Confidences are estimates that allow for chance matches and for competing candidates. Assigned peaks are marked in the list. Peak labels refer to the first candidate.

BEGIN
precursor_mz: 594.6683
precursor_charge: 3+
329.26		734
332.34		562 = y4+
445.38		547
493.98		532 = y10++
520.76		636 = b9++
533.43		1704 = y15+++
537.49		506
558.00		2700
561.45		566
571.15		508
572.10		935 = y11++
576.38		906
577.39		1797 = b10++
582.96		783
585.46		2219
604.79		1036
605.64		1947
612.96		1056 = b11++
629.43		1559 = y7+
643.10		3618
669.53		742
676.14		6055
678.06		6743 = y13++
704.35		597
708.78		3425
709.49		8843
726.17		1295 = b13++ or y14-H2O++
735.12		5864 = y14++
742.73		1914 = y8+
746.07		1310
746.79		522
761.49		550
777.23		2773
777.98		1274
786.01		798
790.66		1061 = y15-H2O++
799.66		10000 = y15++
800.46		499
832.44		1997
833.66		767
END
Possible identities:
#1 ALENPDRPFLAILGGAK (confidence 99%)
Modified residues: none | Elemental formula: C81H132N22O23 | Error: -0.3 ppm | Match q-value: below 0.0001

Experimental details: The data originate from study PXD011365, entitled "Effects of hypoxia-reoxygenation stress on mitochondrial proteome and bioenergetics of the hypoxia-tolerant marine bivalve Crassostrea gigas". In terms of species, the sample is from Magallana gigas. The peptides result from digestion with trypsin. MS2 resolution: low (0.5 m/z tolerance).